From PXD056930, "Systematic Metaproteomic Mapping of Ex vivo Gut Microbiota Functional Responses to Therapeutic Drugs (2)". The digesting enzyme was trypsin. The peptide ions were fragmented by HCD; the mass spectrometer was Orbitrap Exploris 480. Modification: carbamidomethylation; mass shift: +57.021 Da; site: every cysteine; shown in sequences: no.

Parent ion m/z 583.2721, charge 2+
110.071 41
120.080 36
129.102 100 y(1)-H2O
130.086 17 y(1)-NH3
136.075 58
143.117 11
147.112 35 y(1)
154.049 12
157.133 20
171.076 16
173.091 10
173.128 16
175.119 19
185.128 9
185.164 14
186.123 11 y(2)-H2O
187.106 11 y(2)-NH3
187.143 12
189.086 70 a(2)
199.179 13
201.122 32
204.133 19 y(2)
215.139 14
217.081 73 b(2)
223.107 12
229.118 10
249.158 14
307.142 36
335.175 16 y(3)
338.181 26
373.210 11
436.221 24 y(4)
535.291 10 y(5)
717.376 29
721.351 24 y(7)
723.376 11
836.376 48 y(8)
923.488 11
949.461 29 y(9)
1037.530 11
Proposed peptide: SEIDGEVTMGK
Assignment confidence: high, 99%
Other candidates: nothing close
Modifications: none
Mass error: -3.1 ppm
Matched intensity: 49%
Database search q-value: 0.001
Specificity: one end was not made by the enzyme
Stretches of unproven order: S1-E2, G5-E6